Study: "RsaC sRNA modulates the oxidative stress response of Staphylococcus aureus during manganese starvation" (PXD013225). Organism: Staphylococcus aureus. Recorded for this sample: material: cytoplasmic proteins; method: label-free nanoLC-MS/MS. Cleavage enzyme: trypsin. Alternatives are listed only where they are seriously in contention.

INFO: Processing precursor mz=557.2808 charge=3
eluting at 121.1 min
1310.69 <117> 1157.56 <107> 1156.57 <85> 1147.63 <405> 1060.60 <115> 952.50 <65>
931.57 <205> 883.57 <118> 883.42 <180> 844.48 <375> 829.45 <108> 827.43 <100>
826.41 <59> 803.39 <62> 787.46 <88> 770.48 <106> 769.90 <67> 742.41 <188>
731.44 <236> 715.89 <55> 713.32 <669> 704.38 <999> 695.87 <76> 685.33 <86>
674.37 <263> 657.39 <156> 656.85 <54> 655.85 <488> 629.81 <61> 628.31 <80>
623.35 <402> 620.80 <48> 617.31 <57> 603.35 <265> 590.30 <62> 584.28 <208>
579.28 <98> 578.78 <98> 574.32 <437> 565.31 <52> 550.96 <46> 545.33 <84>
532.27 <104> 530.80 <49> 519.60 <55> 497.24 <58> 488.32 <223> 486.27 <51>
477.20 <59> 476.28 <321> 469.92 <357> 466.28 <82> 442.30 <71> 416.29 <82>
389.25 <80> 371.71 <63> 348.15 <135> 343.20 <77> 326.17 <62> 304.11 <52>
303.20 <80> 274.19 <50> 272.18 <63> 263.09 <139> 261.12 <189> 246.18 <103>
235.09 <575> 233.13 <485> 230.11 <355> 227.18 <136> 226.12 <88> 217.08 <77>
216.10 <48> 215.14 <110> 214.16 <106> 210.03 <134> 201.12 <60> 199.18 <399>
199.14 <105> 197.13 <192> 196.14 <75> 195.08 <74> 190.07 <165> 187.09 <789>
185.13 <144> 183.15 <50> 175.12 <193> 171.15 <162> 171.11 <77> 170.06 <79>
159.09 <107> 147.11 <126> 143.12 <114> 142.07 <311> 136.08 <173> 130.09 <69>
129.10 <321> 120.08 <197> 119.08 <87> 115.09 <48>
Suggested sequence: MMPYSESLKDTLVR - 99%
Mods: none | Chemical formula: C72H120N18O23S2 | Calculated mass: 1668.8215 Da | Mass error: -0.6 ppm | Intensity explained: 32% | Bond coverage: 11 of 13 | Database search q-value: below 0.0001 | From protein: 2,3-bisphosphoglycerate-dependent phosphoglycerate mutase (gpmA, P65708) | Position in protein: 145-158 | Measured neutral mass: 1668.821 Da
Ions assigned:
m/z 136.08: Imm-Y
m/z 175.12: y_1
m/z 235.09: a_2
m/z 263.09: b_2
m/z 274.19: y_2
m/z 304.11: internal SES
m/z 348.15: internal PYS
m/z 466.28: y_8^2+
m/z 469.92: y_12^3+
m/z 477.20: internal PYSE
m/z 488.32: y_4
m/z 530.80: y_9^2+
m/z 565.31: y_10-18^2+
m/z 574.32: y_10^2+
m/z 603.35: y_5
m/z 655.85: y_11^2+
m/z 704.38: y_12^2+
m/z 731.44: y_6
m/z 769.90: y_13^2+
m/z 1060.60: y_9
m/z 1147.63: y_10
m/z 1310.69: y_11
Looks chimeric with: RPNTDELGLEELGVK/3 at m/z 557.30, with y_1 147.11, y_2 246.18, y_3 303.20, y_4 416.29, y_5 545.33, b_5 584.28, y_6 674.37, b_6 713.32, y_7 787.46, b_7 826.41, y_8 844.48